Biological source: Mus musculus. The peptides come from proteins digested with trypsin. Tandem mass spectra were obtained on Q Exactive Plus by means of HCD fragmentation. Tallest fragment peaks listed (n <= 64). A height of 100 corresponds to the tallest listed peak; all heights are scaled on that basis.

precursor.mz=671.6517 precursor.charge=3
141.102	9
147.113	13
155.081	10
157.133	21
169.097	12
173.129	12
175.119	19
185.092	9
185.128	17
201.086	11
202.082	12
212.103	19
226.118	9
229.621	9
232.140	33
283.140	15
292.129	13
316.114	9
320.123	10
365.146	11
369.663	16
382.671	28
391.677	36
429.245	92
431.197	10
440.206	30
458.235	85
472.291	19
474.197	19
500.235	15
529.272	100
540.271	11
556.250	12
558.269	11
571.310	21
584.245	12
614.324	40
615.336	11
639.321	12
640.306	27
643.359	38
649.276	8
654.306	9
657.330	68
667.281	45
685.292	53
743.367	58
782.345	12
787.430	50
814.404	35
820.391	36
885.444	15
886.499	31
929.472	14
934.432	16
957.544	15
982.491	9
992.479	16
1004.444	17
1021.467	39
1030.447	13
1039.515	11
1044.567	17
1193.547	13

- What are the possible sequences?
  EGPHYTPPISNYQAPEGR
Match probability: 99%
Could also be: none

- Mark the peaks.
  internal-AP-CO 141.102
internal-GP 155.081
internal-AP 169.097
y1+ 175.119
internal-SN 202.082
y4++ 229.621
y2+ 232.140
internal-YQ 292.129
internal-SNY 365.146
b7-H2O++ 382.671
b7++ 391.677
b8-H2O++ 431.197
b8++ 440.206
y4+ 458.235
y5+ 529.272
a5+ 556.250
b5+ 584.245
y6-H2O+ 639.321
y6-NH3+ 640.306
y6+ 657.330
b6-H2O+ 667.281
b6+ 685.292
b7+ 782.345
y7+ 820.391
y8+ 934.432
b9+ 992.479
y9-NH3+ 1004.444
y9+ 1021.467
b11+ 1193.547

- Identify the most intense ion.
  The peak at m/z 529.272 is the ion y5+, which here means the last 5 residues (APEGR), charge 1+.

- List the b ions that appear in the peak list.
  b5, b6, b7, b8, b9 and b11.

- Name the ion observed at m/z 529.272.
  The signal at m/z 529.272 corresponds to y5+, namely the last 5 residues (APEGR), charge 1+.